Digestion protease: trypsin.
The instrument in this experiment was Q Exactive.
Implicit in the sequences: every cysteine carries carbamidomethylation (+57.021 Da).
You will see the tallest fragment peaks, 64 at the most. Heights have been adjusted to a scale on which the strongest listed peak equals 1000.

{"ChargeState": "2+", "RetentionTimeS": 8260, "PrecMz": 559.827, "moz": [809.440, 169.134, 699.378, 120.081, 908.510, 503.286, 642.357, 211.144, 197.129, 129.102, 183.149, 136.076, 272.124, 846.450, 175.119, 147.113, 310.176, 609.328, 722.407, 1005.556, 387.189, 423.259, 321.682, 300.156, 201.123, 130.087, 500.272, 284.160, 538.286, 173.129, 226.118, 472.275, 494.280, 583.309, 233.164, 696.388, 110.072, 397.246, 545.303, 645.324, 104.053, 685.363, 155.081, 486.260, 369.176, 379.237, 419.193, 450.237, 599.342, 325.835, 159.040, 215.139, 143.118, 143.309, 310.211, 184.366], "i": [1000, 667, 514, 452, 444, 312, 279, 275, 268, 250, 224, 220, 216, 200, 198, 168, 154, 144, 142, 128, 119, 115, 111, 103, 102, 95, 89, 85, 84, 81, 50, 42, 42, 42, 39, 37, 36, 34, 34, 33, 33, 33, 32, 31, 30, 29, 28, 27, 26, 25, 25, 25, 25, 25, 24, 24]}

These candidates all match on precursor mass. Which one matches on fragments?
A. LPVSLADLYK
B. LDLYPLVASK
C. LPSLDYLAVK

Answer: A (LPVSLADLYK).

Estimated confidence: 0.99
Fragment ions:
- 129.102: y1-H2O
- 130.087: y1-NH3
- 136.076: imm. Y
- 147.113: y1
- 169.134: internal PV-CO
- 173.129: internal SL-CO
- 183.149: a2
- 197.129: internal PV
- 201.123: internal SL
- 211.144: b2
- 284.160: internal PVS
- 300.156: internal LAD
- 310.176: y2
- 310.211: b3
- 379.237: b4-H2O
- 387.189: internal SLAD
- 397.246: b4
- 423.259: y3
- 494.280: y9-H2O²⁺
- 503.286: y9²⁺
- 538.286: y4
- 583.309: internal PVSLAD
- 609.328: y5
- 696.388: b7
- 722.407: y6
- 809.440: y7
- 908.510: y8
- 1005.556: y9